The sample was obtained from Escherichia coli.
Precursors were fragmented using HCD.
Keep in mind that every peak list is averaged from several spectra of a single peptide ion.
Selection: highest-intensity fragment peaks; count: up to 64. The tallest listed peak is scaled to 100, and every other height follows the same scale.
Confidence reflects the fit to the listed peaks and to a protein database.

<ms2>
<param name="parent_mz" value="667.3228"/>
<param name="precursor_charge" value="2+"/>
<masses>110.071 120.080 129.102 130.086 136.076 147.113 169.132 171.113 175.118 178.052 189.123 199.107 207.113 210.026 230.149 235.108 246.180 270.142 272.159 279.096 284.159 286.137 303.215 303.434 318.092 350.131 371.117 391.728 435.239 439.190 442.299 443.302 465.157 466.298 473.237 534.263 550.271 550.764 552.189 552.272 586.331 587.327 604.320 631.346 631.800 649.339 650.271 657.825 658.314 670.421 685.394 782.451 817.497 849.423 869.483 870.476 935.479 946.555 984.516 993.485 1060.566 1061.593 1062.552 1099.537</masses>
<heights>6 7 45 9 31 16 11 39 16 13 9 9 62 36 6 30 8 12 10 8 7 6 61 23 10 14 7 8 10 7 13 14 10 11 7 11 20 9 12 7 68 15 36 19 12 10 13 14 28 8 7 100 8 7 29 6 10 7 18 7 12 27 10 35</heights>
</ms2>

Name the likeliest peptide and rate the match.
AYDDSPVPADKR
Reliability: 0.99

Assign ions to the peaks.
175.118 (y1), 303.215 (y2), 586.331 (y5), 685.394 (y6), 782.451 (y7), 391.728 (y7++), 869.483 (y8), 435.239 (y8++), 984.516 (y9), 1099.537 (y10), 550.271 (y10++), 631.800 (y11++), 235.108 (b2), 350.131 (b3), 465.157 (b4), 552.189 (b5), 207.113 (a2), 658.314 (precursor-H2O++), 279.096 (int YD), 284.159 (int SPV), 318.092 (int DDS), 136.076 (imm Y), 550.764 (y10++ isotope), 587.327 (y5 isotope), 870.476 (y8 isotope)

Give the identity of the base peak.
For m/z 782.451, the assignment is y7: the last 7 residues (PVPADKR), charge 1+.

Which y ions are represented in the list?
y1, y2, y5, y6, y7, y8, y9, y10 and y11.

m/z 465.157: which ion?
m/z 465.157 is labelled b4, which refers to the first 4 residues (AYDD), charge 1+.